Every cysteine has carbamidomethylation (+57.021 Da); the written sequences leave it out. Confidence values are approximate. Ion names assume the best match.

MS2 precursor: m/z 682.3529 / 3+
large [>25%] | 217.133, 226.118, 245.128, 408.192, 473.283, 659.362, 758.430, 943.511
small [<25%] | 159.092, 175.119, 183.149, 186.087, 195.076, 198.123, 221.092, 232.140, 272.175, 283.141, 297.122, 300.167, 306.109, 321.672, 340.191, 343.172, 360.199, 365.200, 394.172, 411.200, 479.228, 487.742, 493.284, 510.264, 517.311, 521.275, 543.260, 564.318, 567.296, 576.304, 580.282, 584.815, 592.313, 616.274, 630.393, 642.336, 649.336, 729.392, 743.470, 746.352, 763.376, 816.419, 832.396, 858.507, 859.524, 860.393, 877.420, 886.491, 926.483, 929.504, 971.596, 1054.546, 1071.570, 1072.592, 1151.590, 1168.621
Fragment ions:
175.119 y(1)
232.140 y(2)
360.199 y(3)
473.283 y(4)
659.362 y(5)
758.430 y(6)
886.491 y(7)
943.511 y(8)
1071.570 y(9)
1168.621 y(10)
584.815 y(10) 2+
245.128 b(2)
408.192 b(3)
521.275 b(4)
592.313 b(5)
649.336 b(6)
763.376 b(7)
877.420 b(8)
343.172 y(3)-NH3
642.336 y(5)-NH3
321.672 y(5)-NH3 2+
926.483 y(8)-NH3
1054.546 y(9)-NH3
1151.590 y(10)-NH3
576.304 y(10)-NH3 2+
746.352 b(7)-NH3
860.393 b(8)-NH3
217.133 a(2)
493.284 a(4)
564.318 a(5)
186.087 int(QG)
198.123 int(PQ-CO)
226.118 int(PQ)
283.141 int(PQG)
411.200 int(PQGQ)
510.264 int(PQGQV)
159.092 immonium W
Ranked matches:
1. PFYLAGNNPQGQVWLQGR	almost certain
Monoisotopic mass: 2044.0279 Da
Precursor mass error: +4.4 ppm
Explained intensity: 80%
Cleavages seen: 16 of 17
Precursor neutral mass: 2044.037 Da

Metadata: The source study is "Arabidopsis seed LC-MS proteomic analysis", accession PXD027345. Organism: Arabidopsis thaliana. Digestion enzyme: trypsin. MS/MS on Q Exactive HF, fragmentation by HCD.